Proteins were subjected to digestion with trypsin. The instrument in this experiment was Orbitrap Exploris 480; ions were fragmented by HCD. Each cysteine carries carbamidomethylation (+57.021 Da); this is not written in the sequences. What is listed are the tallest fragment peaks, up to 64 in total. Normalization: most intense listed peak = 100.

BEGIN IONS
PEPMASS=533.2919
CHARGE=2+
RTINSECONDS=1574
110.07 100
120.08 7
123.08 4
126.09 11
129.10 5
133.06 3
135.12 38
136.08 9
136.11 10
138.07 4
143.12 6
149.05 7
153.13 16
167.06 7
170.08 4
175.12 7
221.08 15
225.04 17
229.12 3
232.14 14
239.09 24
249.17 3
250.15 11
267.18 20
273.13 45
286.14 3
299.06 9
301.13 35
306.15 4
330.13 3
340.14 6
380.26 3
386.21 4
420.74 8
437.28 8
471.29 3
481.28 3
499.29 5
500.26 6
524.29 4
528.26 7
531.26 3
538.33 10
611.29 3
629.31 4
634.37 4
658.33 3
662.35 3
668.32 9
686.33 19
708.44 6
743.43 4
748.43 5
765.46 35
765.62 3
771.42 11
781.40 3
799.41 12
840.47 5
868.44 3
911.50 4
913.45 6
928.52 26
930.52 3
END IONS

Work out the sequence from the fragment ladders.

From precursor m/z 533.2919 and charge 2+, the neutral mass comes to 1064.569 Da.

From a start of water plus a proton (19.018), the y ions read from the C-terminal end:
y1 153.13: +134.11 = K(+6.02)
y2 267.18: +114.05 = N
y3 380.26: +113.08 = L/I
y4 437.28: +57.02 = G
y5 538.33: +101.05 = T
y7 708.44: +170.11 = a gap that fits A + V, or G + L/I (order open)
y8 765.46: +57.02 = G
y9 928.52: +163.06 = Y
MH+ minus the last y ion: 137.06 = H

Reading from the N-terminal end, the b series starts at a proton (1.007):
b2 301.13: +300.12 = a gap that fits H + Y, or N + W (order open)
b? 528.26: +227.13 = a gap that fits A + R, or L/I + N, or Q + V (order open)
b? 629.31: +101.05 = T
b? 686.33: +57.02 = G
b? 799.41: +113.08 = L/I
b? 913.45: +114.04 = N
Step from the final b ion to the whole peptide (MH+ - H2O): 134.12 = K(+6.02)

So far the sequence reads HYG[170.11]TGLNK[Label:13C(6)], with masses in place of the unread parts. Read L as L or I.

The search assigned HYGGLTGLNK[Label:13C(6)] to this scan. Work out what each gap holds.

Gap 170.11 -> GL (170.106)
The whole peptide comes to 1064.571 Da, against 1064.569 measured.

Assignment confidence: very high
Interpreted peaks:
immonium H	110.07
y1-H2O+	135.12
immonium Y	136.08
y1-NH3+	136.11
y1+	153.13
y2-H2O+	249.17
y2-NH3+	250.15
y2+	267.18
a2+	273.13
b2+	301.13
b6-H2O++	306.15
b3-H2O+	340.14
y3+	380.26
internal TGLN	386.21
y4+	437.28
a5+	500.26
p-H2O++	524.29
b5+	528.26
y5+	538.33
b6-H2O+	611.29
b6+	629.31
a7+	658.33
b7-H2O+	668.32
b7+	686.33
y7+	708.44
y8-NH3+	748.43
y8+	765.46
a8+	771.42
b8-H2O+	781.40
b8+	799.41
y9-NH3+	911.50
b9+	913.45
y9+	928.52